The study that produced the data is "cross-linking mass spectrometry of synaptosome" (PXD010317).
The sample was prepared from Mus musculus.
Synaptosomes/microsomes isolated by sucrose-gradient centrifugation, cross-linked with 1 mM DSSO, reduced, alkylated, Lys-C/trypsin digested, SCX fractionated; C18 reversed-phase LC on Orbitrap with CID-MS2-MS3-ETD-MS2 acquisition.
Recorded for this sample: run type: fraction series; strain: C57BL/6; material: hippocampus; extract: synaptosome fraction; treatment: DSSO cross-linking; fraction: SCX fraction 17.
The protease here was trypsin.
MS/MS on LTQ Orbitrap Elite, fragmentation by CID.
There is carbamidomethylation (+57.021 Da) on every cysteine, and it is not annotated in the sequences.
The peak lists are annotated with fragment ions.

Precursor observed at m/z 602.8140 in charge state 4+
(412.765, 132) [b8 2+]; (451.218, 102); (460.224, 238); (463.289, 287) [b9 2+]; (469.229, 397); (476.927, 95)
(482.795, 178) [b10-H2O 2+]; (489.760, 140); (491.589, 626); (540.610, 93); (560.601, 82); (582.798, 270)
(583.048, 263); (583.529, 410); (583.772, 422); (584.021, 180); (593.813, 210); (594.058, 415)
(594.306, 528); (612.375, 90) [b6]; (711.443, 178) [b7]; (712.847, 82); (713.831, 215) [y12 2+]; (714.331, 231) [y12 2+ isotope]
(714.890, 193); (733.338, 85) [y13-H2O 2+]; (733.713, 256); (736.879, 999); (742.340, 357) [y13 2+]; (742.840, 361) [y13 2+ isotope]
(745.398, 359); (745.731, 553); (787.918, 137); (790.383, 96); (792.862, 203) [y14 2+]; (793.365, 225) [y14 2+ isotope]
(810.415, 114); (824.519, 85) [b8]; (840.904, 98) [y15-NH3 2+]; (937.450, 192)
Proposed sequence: KGDVVIVLTGWRPGSGFTN(deam)TM(ox)R
P(correct): 30%